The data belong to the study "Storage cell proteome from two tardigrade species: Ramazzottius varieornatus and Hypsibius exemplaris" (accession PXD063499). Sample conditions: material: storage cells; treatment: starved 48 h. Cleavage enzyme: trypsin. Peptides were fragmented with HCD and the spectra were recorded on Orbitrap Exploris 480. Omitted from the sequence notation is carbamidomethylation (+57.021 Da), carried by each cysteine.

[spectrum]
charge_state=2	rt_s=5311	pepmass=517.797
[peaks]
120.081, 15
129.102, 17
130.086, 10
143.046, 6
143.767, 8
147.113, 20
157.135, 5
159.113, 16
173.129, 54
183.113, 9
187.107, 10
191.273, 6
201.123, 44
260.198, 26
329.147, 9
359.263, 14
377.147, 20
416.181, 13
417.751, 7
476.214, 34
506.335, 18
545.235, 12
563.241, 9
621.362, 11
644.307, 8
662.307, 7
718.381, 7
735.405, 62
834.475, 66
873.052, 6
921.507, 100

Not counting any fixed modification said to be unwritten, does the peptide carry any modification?
Nope.

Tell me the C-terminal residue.
Lysine, symbol K.

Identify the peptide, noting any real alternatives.
* LSVNDFVIK - 99%

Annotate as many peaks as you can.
[(147.113, "y1"), (260.198, "y2"), (359.263, "y3"), (506.335, "y4"), (621.362, "y5"), (735.405, "y6"), (834.475, "y7"), (921.507, "y8"), (201.123, "b2"), (129.102, "y1-H2O"), (130.086, "y1-NH3"), (718.381, "y6-NH3"), (183.113, "b2-H2O"), (173.129, "a2"), (159.113, "internal SV-CO"), (187.107, "internal SV"), (329.147, "internal VND"), (377.147, "internal NDF"), (416.181, "internal SVND"), (476.214, "internal VNDF"), (120.081, "immonium F")]

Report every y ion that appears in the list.
y1, y2, y3, y4, y5, y6, y7 and y8.

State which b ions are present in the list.
b2.

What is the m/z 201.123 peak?
The signal at m/z 201.123 is annotated b2: the first 2 residues (LS), charge 1+.